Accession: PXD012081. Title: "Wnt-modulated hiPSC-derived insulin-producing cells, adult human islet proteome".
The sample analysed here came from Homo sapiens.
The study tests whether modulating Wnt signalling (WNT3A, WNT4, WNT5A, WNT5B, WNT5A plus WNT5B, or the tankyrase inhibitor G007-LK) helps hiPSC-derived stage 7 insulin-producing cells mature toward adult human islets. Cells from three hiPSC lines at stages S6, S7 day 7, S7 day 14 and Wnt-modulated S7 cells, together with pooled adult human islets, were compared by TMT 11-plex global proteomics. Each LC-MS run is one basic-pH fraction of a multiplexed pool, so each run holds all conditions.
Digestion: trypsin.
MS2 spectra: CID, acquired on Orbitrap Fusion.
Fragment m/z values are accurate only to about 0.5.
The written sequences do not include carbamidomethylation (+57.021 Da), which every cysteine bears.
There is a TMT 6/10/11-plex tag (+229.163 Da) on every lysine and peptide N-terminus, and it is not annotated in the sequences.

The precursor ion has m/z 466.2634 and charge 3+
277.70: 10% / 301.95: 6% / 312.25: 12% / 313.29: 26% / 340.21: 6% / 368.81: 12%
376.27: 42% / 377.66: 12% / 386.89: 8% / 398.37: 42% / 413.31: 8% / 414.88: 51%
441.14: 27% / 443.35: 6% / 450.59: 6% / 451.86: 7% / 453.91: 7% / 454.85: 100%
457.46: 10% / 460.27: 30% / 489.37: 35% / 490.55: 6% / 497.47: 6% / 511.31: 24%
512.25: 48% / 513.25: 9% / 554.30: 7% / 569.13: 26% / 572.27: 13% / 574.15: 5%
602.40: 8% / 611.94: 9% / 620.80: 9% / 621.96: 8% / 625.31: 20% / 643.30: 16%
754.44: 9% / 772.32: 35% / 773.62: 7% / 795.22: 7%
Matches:
- QLTAELAEHR (0.99)
Theoretical neutral mass: 1395.7673 Da; Matched intensity: 58%; Cleavages seen: 7 of 9; Species: Homo sapiens; Precursor neutral mass: 1395.768 Da
Marked peaks: [(312.25, "y2"), (313.29, "y5^2+"), (368.81, "y6-18^2+"), (377.66, "y6^2+ or b5-18^2+"), (386.89, "b5^2+"), (413.31, "y7^2+"), (441.14, "y3"), (454.85, "y8-18^2+"), (460.27, "precursor-18^3+"), (511.31, "y9-18^2+"), (512.25, "y4"), (513.25, "y4 13C"), (554.30, "b3-18"), (572.27, "b3"), (611.94, "b9^2+"), (625.31, "y5"), (643.30, "b4"), (754.44, "y6 or b5-18"), (772.32, "b5")]